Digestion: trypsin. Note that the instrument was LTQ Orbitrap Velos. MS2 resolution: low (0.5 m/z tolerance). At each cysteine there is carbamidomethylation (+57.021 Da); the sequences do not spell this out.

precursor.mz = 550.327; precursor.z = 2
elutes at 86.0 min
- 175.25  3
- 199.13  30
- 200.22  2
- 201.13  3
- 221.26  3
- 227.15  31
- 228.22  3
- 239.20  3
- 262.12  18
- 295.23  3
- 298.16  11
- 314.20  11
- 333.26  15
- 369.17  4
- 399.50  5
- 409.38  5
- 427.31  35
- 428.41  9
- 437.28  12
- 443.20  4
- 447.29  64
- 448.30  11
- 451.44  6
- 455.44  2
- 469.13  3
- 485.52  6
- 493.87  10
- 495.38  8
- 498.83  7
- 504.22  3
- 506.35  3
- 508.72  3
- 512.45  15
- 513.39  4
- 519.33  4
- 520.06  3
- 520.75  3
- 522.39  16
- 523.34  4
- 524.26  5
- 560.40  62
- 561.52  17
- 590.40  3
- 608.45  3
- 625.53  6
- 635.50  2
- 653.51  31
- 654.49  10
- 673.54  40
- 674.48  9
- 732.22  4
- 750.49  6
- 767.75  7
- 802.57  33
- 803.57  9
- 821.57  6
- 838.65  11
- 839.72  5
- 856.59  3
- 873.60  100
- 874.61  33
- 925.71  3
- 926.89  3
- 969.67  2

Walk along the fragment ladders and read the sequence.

The precursor appears at m/z 550.327 with charge 2+; its neutral mass is 1098.639 Da.

y series, reading in from the C-terminus, initial value water plus a proton (19.018):
y1 175.25: +156.23 = R
y2 262.12: +86.87 = S
y3 333.26: +71.14 = A
y4 447.29: +114.03 = N
y5 560.40: +113.11 = L/I
y6 673.54: +113.14 = L/I
y7 802.57: +129.03 = E
y8 873.60: +71.03 = A
Last y ion to MH+: 226.05 = a gap, perhaps E + P, or L/I + L/I

The b series goes from the N-terminus, and its starting value is a proton (1.007):
b2 227.15: +226.14 = a gap, perhaps E + P, or L/I + L/I
b3 298.16: +71.01 = A
b4 427.31: +129.15 = E
b6 653.51: +226.20 = a gap, perhaps E + P, or L/I + L/I
b8 838.65: +185.14 = a gap, perhaps A + N, or G + K/Q
b9 925.71: +87.06 = S
Mass difference, last b ion to MH+ minus H2O: 155.93 = R

Putting the steps together: [gap 226.14]AELLNASR. This is not a full sequence. Read L as L or I.

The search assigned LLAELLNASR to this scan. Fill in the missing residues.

226.14 Da is LL, whose residues add up to 226.168.
Whole peptide: calculated 1098.640 Da, measured 1098.639.

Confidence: 99%
Interpreted peaks: y8 (873.60); y4 (447.29); y5 (560.40); y6 (673.54); b4 (427.31); y7 (802.57); y8 isotope (874.61); b2 (227.15); b6 (653.51); a2 (199.13); y2 (262.12); y5 isotope (561.52); b5-H2O (522.39); y3 (333.26); a5 (512.45); y8^2 (437.28); y4 isotope (448.30); b8 (838.65); b3 (298.16); b6 isotope (654.49); y9^2 (493.87); b4 isotope (428.41); y6 isotope (674.48); y7 isotope (803.57); b7-NH3 (750.49); a6 (625.53); b8-NH3 (821.57); b8 isotope (839.72); b4-H2O (409.38); b5-H2O isotope (523.34); y1 (175.25); y8-NH3 (856.59); b9 (925.71); b6-H2O (635.50); y9-NH3 (969.67)